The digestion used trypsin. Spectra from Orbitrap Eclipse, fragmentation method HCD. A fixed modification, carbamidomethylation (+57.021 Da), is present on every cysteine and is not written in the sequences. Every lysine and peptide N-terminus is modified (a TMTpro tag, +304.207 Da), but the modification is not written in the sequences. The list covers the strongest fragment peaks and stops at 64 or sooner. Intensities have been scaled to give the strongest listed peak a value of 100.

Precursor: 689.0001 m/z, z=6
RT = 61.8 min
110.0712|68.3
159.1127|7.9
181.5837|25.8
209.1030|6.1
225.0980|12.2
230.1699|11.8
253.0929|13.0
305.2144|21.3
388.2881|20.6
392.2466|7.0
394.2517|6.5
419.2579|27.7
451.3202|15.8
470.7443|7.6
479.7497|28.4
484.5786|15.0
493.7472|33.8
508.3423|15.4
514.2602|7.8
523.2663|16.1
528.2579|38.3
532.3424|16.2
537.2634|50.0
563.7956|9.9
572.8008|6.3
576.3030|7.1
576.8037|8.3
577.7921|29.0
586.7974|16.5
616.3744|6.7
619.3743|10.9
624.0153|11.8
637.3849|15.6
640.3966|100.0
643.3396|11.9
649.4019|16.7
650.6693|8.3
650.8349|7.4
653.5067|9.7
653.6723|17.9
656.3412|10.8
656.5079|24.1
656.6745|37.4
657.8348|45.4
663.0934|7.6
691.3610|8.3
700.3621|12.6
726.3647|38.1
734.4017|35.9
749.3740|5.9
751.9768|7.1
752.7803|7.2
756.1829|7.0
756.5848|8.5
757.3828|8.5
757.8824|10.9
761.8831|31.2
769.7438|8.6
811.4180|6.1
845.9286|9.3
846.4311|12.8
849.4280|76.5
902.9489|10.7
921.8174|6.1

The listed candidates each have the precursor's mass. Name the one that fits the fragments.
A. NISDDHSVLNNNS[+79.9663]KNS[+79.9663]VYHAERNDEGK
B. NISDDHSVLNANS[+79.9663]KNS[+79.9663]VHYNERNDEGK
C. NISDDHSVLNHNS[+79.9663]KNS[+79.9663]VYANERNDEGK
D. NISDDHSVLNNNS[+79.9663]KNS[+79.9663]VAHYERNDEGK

D, namely NISDDHSVLNNNS[+79.9663]KNS[+79.9663]VAHYERNDEGK. Matched b and y ions: 17 for A, 14 for B, 14 for C and 20 for D.

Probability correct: 0.95
Annotation: b5 = 849.4280; imm. H = 110.0712; b7^2 = 537.2634; y8^2 = 657.8348; b7-H2O^2 = 528.2579; y9^2 = 726.3647; b4 = 734.4017; b6^2 = 493.7472; y10^2 = 761.8831; b8-H2O^2 = 577.7921; b1 = 419.2579; whole tag = 305.2144; b8^2 = 586.7974; b2 = 532.3424; y1 = 451.3202; y3 = 637.3849; y2 = 508.3423; y9^3 = 484.5786; internal-DH = 253.0929; y12-H3PO4^2 M+1 = 846.4311; b10^2 = 700.3621; internal-HS = 225.0980; b9^2 = 643.3396; b3 = 619.3743; b11^2 M+1 = 757.8824; y13-H3PO4^2 = 902.9489; y12-H3PO4^2 = 845.9286; b11^2 = 757.3828; b10-H2O^2 = 691.3610; y7^2 M+1 = 576.8037; y7^2 = 576.3030; internal-AH = 209.1030; y11^2 = 811.4180